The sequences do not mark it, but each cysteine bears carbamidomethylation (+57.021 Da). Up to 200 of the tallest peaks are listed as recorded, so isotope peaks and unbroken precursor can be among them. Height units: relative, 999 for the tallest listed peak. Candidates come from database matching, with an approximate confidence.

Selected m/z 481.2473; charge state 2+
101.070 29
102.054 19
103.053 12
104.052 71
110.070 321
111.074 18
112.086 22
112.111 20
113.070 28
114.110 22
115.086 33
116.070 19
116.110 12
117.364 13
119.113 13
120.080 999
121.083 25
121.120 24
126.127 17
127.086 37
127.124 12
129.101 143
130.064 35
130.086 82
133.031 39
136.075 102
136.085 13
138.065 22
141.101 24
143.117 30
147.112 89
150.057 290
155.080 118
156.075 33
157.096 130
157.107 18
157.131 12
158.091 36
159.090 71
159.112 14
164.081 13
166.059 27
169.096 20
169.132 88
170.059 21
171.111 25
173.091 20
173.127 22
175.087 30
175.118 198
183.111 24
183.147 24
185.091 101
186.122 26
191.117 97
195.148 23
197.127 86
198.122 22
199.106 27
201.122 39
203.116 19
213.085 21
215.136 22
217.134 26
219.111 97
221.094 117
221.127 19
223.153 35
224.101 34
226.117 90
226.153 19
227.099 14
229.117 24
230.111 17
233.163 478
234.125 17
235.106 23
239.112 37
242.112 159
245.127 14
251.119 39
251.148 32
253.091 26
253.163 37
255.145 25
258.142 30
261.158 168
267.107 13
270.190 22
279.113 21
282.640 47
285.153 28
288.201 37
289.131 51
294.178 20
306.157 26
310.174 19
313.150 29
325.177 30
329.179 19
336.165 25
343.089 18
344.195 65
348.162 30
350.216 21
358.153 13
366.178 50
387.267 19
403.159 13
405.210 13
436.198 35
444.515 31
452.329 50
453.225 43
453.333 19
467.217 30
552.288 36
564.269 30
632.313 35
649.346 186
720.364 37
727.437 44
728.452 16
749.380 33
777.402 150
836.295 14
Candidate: SPGAPVFMR, 99%
Elemental formula: C43H68N12O11S
Monoisotopic mass: 960.4851 Da
Mass error: -5.3 ppm
Explained intensity: 37%
Backbone bonds with an ion: 7 of 8
Protein: Cytidine deaminase (CLF_102855, G7YN75)
Residues: 106-114
Neutral mass: 960.480 Da
Specificity: one end was not made by the enzyme
Peaks accounted for: y1+ (175.118) | y2+ (306.157) | y3+ (453.225) | y4+ (552.288) | y5+ (649.346) | y5++ (325.177) | y7+ (777.402) | b2+ (185.091) | b3+ (242.112) | b4+ (313.150) | y1-H2O+ (157.107) | y1-NH3+ (158.091) | y2-NH3+ (289.131) | y3-NH3+ (436.198) | y5-NH3+ (632.313) | b3-H2O+ (224.101) | a2+ (157.096) | a4+ (285.153) | int PGA (226.117) | int PVF (344.195) | imm. M (104.052) | imm. R-NH3 (112.086) | imm. F (120.080) | imm. F isotope (121.083)

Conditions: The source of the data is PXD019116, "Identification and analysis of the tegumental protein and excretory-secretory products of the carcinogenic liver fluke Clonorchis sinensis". The study covers Rattus norvegicus and Clonorchis sinensis. Experimental condition: time: adult stage. Proteins were proteolysed with trypsin. These spectra were measured on LTQ Orbitrap Elite.